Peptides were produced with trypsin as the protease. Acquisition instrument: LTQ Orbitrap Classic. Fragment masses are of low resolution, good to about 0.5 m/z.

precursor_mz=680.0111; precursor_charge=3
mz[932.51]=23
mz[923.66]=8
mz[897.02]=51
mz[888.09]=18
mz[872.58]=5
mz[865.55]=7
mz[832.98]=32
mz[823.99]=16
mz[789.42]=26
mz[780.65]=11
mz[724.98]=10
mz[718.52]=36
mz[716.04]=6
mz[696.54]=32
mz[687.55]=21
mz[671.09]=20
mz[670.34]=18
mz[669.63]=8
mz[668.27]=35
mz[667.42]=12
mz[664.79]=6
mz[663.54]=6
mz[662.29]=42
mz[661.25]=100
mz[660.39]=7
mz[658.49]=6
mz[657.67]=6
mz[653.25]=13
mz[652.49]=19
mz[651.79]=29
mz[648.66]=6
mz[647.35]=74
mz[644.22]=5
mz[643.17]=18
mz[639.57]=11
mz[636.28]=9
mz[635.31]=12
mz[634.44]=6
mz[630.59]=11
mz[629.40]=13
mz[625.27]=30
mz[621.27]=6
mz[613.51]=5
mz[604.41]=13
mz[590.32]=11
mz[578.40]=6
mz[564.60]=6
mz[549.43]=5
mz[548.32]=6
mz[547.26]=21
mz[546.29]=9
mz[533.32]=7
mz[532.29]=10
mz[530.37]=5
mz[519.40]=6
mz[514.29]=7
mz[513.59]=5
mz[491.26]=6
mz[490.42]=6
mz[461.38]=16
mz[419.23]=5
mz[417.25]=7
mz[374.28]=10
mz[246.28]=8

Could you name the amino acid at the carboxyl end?
Arginine, symbol R.

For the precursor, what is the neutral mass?
Neutral mass: 2037.011 Da; formula: (m/z − 1.00728) × 3.

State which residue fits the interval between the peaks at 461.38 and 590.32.
Measured gap 128.94 versus residue mass 129.04: a match to glutamate (E).

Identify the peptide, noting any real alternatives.
1. GTQTEKNLLTSFAGESQAR - confident, 99%

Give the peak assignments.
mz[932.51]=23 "b18^2"
mz[923.66]=8 "b18-18^2"
mz[897.02]=51 "b17^2"
mz[888.09]=18 "b17-18^2"
mz[872.58]=5 "b8"
mz[865.55]=7 "y8"
mz[832.98]=32 "b16^2"
mz[823.99]=16 "b16-18^2"
mz[789.42]=26 "b15^2"
mz[780.65]=11 "b15-18^2"
mz[724.98]=10 "b14^2"
mz[718.52]=36 "y7"
mz[716.04]=6 "n/a"
mz[696.54]=32 "b13^2"
mz[687.55]=21 "b13-18^2"
mz[671.09]=20 "n/a"
mz[670.34]=18 "n/a"
mz[669.63]=8 "n/a"
mz[668.27]=35 "n/a"
mz[667.42]=12 "n/a"
mz[664.79]=6 "n/a"
mz[663.54]=6 "n/a"
mz[662.29]=42 "n/a"
mz[661.25]=100 "b12^2 or y18^3"
mz[660.39]=7 "n/a"
mz[658.49]=6 "n/a"
mz[657.67]=6 "n/a"
mz[653.25]=13 "n/a"
mz[652.49]=19 "n/a"
mz[651.79]=29 "n/a"
mz[648.66]=6 "n/a"
mz[647.35]=74 "y6"
mz[644.22]=5 "n/a"
mz[643.17]=18 "n/a"
mz[639.57]=11 "n/a"
mz[636.28]=9 "n/a"
mz[635.31]=12 "n/a"
mz[634.44]=6 "n/a"
mz[630.59]=11 "n/a"
mz[629.40]=13 "y6-18"
mz[625.27]=30 "n/a"
mz[621.27]=6 "n/a"
mz[613.51]=5 "n/a"
mz[604.41]=13 "n/a"
mz[590.32]=11 "y5"
mz[578.40]=6 "n/a"
mz[564.60]=6 "n/a"
mz[549.43]=5 "n/a"
mz[548.32]=6 "n/a"
mz[547.26]=21 "n/a"
mz[546.29]=9 "n/a"
mz[533.32]=7 "n/a"
mz[532.29]=10 "n/a"
mz[530.37]=5 "n/a"
mz[519.40]=6 "n/a"
mz[514.29]=7 "n/a"
mz[513.59]=5 "n/a"
mz[491.26]=6 "n/a"
mz[490.42]=6 "n/a"
mz[461.38]=16 "y4"
mz[419.23]=5 "n/a"
mz[417.25]=7 "n/a"
mz[374.28]=10 "y3"
mz[246.28]=8 "y2"

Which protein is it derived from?
Rubrerythrin (rbr, A0A0P0FUT1), residues 7 to 25.

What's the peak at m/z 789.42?
Peak at m/z 789.42, assigned b15^2: the first 15 residues (GTQTEKNLLTSFAGE), charge 2+.

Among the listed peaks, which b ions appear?
b8, b13, b14, b15, b16, b17 and b18.